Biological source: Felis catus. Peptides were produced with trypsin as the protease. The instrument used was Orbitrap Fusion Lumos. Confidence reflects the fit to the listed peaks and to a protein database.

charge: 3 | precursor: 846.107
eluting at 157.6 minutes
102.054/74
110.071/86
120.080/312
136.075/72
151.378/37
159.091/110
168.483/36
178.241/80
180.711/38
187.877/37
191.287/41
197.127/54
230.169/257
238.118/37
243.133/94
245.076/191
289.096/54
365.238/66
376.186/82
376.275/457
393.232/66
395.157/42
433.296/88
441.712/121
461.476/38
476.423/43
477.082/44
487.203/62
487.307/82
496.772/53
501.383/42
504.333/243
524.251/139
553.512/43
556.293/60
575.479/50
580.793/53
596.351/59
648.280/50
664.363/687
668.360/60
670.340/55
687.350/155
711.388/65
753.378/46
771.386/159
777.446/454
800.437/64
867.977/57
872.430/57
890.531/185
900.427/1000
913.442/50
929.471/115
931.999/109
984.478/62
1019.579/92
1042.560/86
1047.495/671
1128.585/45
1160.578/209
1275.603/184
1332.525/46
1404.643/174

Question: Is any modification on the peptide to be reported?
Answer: Yes, the peptide is modified: a TMT 6/10/11-plex tag on the N-terminus, carbamidomethylation on C15 and a TMT 6/10/11-plex tag on K17.

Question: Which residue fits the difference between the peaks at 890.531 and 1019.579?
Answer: The peaks are 129.048 apart, matching glutamate (E) with residue mass 129.043.

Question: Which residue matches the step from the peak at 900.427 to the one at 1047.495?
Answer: Observed 147.068, residue mass 147.068, matched to phenylalanine (F).

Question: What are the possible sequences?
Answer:
- (+229.16)-YYGGTEFIDELEILC(+57.02)QK(+229.16) | 99%

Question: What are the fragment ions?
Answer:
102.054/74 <imm(E)>
110.071/86 <n/a>
120.080/312 <imm(F)>
136.075/72 <imm(Y)>
151.378/37 <n/a>
159.091/110 <n/a>
168.483/36 <n/a>
178.241/80 <n/a>
180.711/38 <n/a>
187.877/37 <n/a>
191.287/41 <n/a>
197.127/54 <n/a>
230.169/257 <cleaved tag>
238.118/37 <n/a>
243.133/94 <internal EL>
245.076/191 <internal DE>
289.096/54 <internal C(+57.02)Q>
365.238/66 <a1>
376.186/82 <internal FID>
376.275/457 <y1>
393.232/66 <b1>
395.157/42 <n/a>
433.296/88 <n/a>
441.712/121 <n/a>
461.476/38 <n/a>
476.423/43 <n/a>
477.082/44 <n/a>
487.203/62 <internal DELE>
487.307/82 <y2-NH3>
496.772/53 <n/a>
501.383/42 <n/a>
504.333/243 <y2>
524.251/139 <n/a>
553.512/43 <n/a>
556.293/60 <b2>
575.479/50 <n/a>
580.793/53 <n/a>
596.351/59 <n/a>
648.280/50 <n/a>
664.363/687 <y3>
668.360/60 <n/a>
670.340/55 <b4>
687.350/155 <n/a>
711.388/65 <n/a>
753.378/46 <b5-H2O>
771.386/159 <b5>
777.446/454 <y4>
800.437/64 <n/a>
867.977/57 <n/a>
872.430/57 <a6>
890.531/185 <y5>
900.427/1000 <b6>
913.442/50 <n/a>
929.471/115 <n/a>
931.999/109 <n/a>
984.478/62 <n/a>
1019.579/92 <y6>
1042.560/86 <n/a>
1047.495/671 <b7>
1128.585/45 <n/a>
1160.578/209 <b8>
1275.603/184 <b9>
1332.525/46 <n/a>
1404.643/174 <b10>